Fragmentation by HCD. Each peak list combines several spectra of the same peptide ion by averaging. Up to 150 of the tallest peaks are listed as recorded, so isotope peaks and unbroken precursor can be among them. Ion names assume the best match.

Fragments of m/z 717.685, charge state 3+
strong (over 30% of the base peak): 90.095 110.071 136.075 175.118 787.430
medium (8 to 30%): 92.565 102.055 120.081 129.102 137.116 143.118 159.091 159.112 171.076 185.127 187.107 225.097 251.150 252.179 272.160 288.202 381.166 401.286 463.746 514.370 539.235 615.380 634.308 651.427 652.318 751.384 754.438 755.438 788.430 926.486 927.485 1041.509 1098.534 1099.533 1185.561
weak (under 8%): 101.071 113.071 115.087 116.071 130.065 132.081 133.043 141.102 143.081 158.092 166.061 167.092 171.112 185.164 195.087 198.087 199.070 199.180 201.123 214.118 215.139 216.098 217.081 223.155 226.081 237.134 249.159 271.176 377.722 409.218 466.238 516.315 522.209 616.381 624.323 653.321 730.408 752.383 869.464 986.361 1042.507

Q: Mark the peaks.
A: 175.12: y1, 288.20: y2, 401.29: y3, 514.37: y4, 651.43: y5, 754.44: y6, 377.72: y6^2, 869.46: y7, 926.49: y8, 463.75: y8^2, 1041.51: y9, 1098.53: y10, 1185.56: y11, 381.17: b3, 539.24: b5, 652.32: b6, 751.38: b7, 158.09: y1-NH3, 271.18: y2-NH3, 634.31: b6-H2O, 624.32: a6, 167.09: int. GH-CO, 185.13: int. AI, 195.09: int. GH, 198.09: int. NT-H2O, 214.12: int. VN, 216.10: int. NT, 223.16: int. HI-CO, 225.10: int. HS, 251.15: int. HI, 272.16: int. SAI, 409.22: int. HSAI, 110.07: H immonium, 159.09: W immonium, 653.32: b6 13C, 752.38: b7 13C, 755.44: y6 13C, 927.49: y8 13C, 1042.51: y9 13C, 1099.53: y10 13C

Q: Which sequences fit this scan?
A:
* WGHSAIVNTSGN[Deamidated]GDCHIILR (0.99)

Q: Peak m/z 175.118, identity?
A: The ion y1 gives the peak at m/z 175.118; it corresponds to the last residue (R), charge 1+.

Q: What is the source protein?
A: Phospho-2-dehydro-3-deoxyheptonate aldolase, Phe-sensitive (aroG, P0AB91), residues 215 to 234.

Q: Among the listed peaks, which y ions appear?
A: y1, y2, y3, y4, y5, y6, y7, y8, y9, y10 and y11.